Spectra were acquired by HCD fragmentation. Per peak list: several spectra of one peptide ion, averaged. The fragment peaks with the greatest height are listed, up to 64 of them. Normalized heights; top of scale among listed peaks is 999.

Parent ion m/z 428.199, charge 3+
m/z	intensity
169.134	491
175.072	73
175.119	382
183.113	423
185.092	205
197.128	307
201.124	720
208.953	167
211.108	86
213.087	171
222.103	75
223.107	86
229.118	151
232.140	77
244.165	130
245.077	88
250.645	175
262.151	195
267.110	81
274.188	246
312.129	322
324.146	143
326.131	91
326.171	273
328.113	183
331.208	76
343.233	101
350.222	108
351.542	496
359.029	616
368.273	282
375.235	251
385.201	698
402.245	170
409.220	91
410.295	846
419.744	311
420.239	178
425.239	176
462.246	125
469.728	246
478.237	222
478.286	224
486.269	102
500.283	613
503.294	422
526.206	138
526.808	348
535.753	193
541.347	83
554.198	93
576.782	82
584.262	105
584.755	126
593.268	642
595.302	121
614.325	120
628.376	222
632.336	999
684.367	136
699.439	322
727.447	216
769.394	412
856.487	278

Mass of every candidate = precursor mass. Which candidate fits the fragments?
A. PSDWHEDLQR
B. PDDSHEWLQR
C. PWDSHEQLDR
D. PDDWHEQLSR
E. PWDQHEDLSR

Candidate D, PDDWHEQLSR. The counts of b and y ions that match are 4 for A, 6 for B, 3 for C, 13 for D and 4 for E.

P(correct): 99%
Fragment assignments: y(1) (175.119) | a(2) (185.092) | b(2) (213.087) | y(2) (262.151) | b(5)^2 (326.131) | b(3) (328.113) | y(3) (375.235) | y(6)^2 (385.201) | y(7)-17^2 (469.728) | y(7)^2 (478.237) | y(4)-17 (486.269) | y(4) (503.294) | y(8)^2 (535.753) | internal DDWH (554.198) | y(9)-18^2 (584.262) | y(9)-17^2 (584.755) | y(9)^2 (593.268) | y(5)-18 (614.325) | y(5) (632.336) | y(6) (769.394)